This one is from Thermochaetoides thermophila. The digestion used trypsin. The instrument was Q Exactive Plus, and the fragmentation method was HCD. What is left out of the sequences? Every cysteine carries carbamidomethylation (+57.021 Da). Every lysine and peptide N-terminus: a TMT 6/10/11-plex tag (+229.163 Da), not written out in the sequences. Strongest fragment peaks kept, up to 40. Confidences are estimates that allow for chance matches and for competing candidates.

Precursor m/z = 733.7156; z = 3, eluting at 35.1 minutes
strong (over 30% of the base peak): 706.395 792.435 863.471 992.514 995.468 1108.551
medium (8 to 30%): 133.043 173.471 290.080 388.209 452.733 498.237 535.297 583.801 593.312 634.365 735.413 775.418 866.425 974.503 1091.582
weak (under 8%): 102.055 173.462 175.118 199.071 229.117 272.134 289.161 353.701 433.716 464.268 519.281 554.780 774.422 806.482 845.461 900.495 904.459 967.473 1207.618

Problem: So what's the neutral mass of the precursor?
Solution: 2198.125 Da; that is (m/z − 1.00728) times 3.

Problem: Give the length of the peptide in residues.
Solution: The peptide is 17 residues long.

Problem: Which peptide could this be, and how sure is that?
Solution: AYELCELVEAGTVFVNR 99%

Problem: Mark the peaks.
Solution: 175.118: y1; 289.161: y2; 535.297: y4; 634.365: y5; 735.413: y6; 792.435: y7; 863.471: y8; 992.514: y9; 1091.582: y10; 464.268: b2; 593.312: b3; 706.395: b4; 866.425: b5; 995.468: b6; 1108.551: b7; 1207.618: b8; 272.134: y2-NH3; 774.422: y7-H2O; 388.209: y7-NH3++; 845.461: y8-H2O; 974.503: y9-H2O; 967.473: a6; 229.117: int(VE); 290.080: int(CE); 102.055: imm(E); 133.043: imm(C(cam))

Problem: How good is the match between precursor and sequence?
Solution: Taking 733.7154 as the calculated m/z, the error equals +0.2 ppm.